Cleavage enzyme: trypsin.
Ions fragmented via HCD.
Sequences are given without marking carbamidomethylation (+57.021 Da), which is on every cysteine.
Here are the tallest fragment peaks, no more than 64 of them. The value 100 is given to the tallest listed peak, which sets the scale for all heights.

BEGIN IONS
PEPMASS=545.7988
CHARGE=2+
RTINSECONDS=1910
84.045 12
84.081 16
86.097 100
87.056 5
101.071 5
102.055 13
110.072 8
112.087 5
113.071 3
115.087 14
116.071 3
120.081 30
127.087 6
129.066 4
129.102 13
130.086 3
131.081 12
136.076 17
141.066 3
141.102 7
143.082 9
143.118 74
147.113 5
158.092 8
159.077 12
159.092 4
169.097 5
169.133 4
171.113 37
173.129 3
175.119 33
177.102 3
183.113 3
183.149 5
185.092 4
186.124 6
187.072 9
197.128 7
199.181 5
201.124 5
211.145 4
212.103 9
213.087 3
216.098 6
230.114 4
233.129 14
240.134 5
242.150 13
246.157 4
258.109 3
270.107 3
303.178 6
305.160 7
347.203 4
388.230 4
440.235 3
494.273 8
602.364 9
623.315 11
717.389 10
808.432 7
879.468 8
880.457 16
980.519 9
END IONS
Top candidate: LPYDTIGGVR - very high, 99%
Molecular formula: C49H79N13O15
Matched intensity: 30%
Bonds covered: 5 of 9
Order not shown by the fragments: L1-P2, T5-I6, G7-V9
Annotation:
  86.097 imm L/I
  112.087 imm R-NH3
  136.076 imm Y
  158.092 y1-NH3
  175.119 y1
  183.149 a2
  211.145 b2
  388.230 y4
  602.364 y6
  717.389 y7
  880.457 y8